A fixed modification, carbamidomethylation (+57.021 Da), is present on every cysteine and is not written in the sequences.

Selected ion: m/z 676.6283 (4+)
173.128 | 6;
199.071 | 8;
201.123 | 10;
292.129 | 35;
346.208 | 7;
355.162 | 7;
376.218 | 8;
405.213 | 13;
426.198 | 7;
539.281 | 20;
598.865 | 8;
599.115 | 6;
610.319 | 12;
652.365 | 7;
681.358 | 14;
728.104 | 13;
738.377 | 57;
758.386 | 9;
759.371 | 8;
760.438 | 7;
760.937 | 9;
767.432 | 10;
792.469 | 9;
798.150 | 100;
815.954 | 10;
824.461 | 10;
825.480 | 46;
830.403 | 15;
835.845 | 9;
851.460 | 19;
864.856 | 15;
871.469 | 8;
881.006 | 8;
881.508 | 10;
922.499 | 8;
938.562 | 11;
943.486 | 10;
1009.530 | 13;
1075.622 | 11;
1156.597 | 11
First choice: TW(kyn)LPAGEALLQM(ox)IAIHLPSPVVAQK
Conf.: toss-up, 40%
Other candidates: none in contention
Neutral mass: 2702.484 Da
Ions assigned: 292.13 is b2, 346.21 is y3, 355.16 is PAGE internal, 405.21 is b3, 426.20 is PAGEA internal, 539.28 is PAGEAL internal, 759.37 is b7, 760.44 is y14 2+, 760.94 is y14 2+ iso1, 792.47 is y15-CH4SO 2+, 815.95 is y15-NH3 2+, 824.46 is y15 2+, 825.48 is y8, 830.40 is b8, 881.01 is y16 2+, 881.51 is y16 2+ iso1, 938.56 is y9, 943.49 is b9, 1075.62 is y10

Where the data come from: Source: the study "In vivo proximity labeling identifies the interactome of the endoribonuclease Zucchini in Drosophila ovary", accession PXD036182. Species of origin: Drosophila melanogaster. Sample details: material: ovary; genotype: transgenic Zucchini-TurboID; treatment: bait: Zucchini-TurboID; extract: streptavidin-enriched biotinylated peptides. Proteolysis: trypsin. The spectra come from Orbitrap Eclipse, and fragmentation was by HCD.